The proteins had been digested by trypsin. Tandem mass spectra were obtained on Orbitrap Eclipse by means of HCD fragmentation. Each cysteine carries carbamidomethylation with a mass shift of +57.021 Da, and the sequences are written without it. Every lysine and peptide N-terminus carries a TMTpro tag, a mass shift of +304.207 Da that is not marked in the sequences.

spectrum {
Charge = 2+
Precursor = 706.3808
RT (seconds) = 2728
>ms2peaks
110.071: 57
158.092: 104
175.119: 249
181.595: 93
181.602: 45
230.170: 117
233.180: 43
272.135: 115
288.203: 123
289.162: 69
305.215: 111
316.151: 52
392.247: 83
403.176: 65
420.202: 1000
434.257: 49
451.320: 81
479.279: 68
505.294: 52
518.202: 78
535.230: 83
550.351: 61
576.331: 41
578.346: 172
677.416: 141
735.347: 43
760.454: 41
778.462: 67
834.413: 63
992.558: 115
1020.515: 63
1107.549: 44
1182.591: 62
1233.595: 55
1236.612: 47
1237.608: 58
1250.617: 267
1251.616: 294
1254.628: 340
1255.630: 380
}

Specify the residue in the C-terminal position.
The residue is arginine (R).

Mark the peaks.
175.119 y1 +R
289.162 y3 +GG
420.202 y4 +M
535.230 y5 +D
735.347 y7 +TV
834.413 y8 +V
1020.515 y10 +SV
392.247 b1 +S
479.279 b2 +S
578.346 b3 +V
677.416 b4 +V
778.462 b5 +T
992.558 b7 +VD
158.092 y1-NH3
272.135 y3-NH3
403.176 y4-NH3
518.202 y5-NH3
760.454 b5-H2O
550.351 a3
316.151 int TVD
305.215 intact tag

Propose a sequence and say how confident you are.
1. SSVVTVDMGGR (prob. 99%)

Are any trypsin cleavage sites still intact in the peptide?
None present.

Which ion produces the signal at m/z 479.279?
The ion observed at m/z 479.279 is b2. It represents the first 2 residues (SS), charge 1+.

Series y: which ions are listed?
y1, y3, y4, y5, y7, y8 and y10.

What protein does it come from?
von Willebrand factor A domain-containing protein 8 (Vwa8, Q8CC88), residues 1496 to 1506.